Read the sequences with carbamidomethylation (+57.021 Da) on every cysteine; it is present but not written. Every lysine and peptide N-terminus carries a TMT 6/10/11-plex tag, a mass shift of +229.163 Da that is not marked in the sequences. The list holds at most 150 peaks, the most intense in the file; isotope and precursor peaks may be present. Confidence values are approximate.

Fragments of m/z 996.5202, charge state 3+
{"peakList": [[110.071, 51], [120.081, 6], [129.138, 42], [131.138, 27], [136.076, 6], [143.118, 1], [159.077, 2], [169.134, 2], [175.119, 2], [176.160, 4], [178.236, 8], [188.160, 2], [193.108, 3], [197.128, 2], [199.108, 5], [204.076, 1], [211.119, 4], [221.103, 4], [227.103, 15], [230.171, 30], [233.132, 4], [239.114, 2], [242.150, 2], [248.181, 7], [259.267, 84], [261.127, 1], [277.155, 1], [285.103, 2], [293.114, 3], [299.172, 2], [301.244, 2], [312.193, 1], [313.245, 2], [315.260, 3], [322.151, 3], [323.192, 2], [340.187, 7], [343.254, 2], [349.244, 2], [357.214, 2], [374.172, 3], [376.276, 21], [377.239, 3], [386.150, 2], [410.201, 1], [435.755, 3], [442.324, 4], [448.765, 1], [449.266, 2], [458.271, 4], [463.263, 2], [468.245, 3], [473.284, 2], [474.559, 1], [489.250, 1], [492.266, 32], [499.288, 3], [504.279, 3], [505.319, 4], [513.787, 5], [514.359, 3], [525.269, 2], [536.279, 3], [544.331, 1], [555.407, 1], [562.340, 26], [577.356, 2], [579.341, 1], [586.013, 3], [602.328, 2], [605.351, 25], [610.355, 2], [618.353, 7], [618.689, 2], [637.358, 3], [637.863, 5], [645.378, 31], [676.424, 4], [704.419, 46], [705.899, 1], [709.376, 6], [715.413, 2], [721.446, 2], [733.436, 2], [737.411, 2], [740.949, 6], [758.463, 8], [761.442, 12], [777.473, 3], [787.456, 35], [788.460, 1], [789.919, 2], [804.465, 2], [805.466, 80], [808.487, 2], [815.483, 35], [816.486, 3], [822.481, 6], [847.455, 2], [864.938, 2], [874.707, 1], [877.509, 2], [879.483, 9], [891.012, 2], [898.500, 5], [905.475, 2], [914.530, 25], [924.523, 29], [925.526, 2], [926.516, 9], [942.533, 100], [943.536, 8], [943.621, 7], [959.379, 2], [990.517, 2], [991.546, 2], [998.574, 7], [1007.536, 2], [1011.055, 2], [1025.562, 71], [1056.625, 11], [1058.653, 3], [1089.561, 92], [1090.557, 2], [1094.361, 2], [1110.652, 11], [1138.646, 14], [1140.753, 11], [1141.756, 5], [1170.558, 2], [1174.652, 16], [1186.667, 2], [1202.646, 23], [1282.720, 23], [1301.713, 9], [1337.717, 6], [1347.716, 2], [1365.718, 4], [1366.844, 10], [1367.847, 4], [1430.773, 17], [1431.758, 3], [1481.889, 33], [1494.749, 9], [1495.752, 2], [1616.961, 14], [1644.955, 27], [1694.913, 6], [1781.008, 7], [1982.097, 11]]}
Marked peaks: 376.276 [y1] | 505.319 [y2] | 562.340 [y3] | 709.376 [y4] | 879.483 [y6] | 1007.536 [y7] | 504.279 [y7(2+)] | 377.239 [b1] | 492.266 [b2] | 605.351 [b3] | 704.419 [b4] | 805.466 [b5] | 942.533 [b6] | 1089.561 [b7] | 1202.646 [b8] | 1365.718 [b9] | 1494.749 [b10] | 544.331 [y3-18] | 645.378 [y4-64] | 758.463 [y5-64] | 815.483 [y6-64] | 943.536 [y7-64] | 1056.625 [y8-64] | 1282.720 [y10-64] | 787.456 [b5-18] | 924.523 [b6-18] | 1025.562 [b7-64] | 536.279 [b7-18(2+)] | 1138.646 [b8-64] | 1301.713 [b9-64] | 349.244 [a1] | 577.356 [a3] | 676.424 [a4] | 777.473 [a5] | 914.530 [a6] | 1174.652 [a8] | 1337.717 [a9] | 990.517 [parent-18(3+)] | 199.108 [int PE-28] | 211.119 [int TH-28] | 221.103 [int TH-18] | 227.103 [int PE] | 233.132 [int M(+15.99)I-28] | 239.114 [int TH] | 242.150 [int LQ] | 261.127 [int M(+15.99)I] | 277.155 [int IY] | 285.103 [int HM(+15.99)] | 293.114 [int YE] | 299.172 [int LQG] | 340.187 [int PEL] | 374.172 [int EFP] | 386.150 [int THM(+15.99)] | 468.245 [int PELQ] | 525.269 [int PELQG] | 110.071 [imm(H)] | 120.081 [imm(F)] | 136.076 [imm(Y)] | 230.171 [cleaved tag] | 129.138 [reporter] | 131.138 [reporter] | 788.460 [b5-18 iso1] | 816.486 [y6-64 iso1] | 925.526 [b6-18 iso1] | 1090.557 [b7 iso1] | 1495.752 [b10 iso1]
Best match: FDLVTHM(+15.99)IYEFPELQGIM(+15.99)GEK
Chance of being right: 0.90
Mods: oxidation on M7 and oxidation on M18 | Elemental formula: C131[13C]8H213N27[15N]2O39S2 | Precursor mass error: +5.4 ppm | Backbone bonds with an ion: 16 of 20 | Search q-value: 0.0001 | Residues the ladder does not order: F11-L14, G16-I17
Likely interfering peptide: LVLNKNPENYHAEVEQASFGTGVLVDGLDFSDDKLLQGR, charge 5, m/z 995.93; its peaks: 175.119 [y1] | 442.324 [b2] | 473.284 [y4] | 555.407 [b3] | 943.621 [y6] | 1058.653 [y7] | 1140.753 [b6] | 1366.844 [b8] | 1781.008 [b11]

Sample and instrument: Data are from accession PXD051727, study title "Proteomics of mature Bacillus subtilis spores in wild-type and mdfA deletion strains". Sample species: Bacillus subtilis PY79. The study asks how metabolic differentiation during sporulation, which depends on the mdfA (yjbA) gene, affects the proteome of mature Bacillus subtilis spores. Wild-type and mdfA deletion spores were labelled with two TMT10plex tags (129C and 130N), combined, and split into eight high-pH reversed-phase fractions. Recorded for this sample: strain: PY79; material: mature spores; extract: high pH reversed-phase peptide fraction; fraction: 5. Peptides were produced with trypsin as the protease. Instrument: Orbitrap Fusion.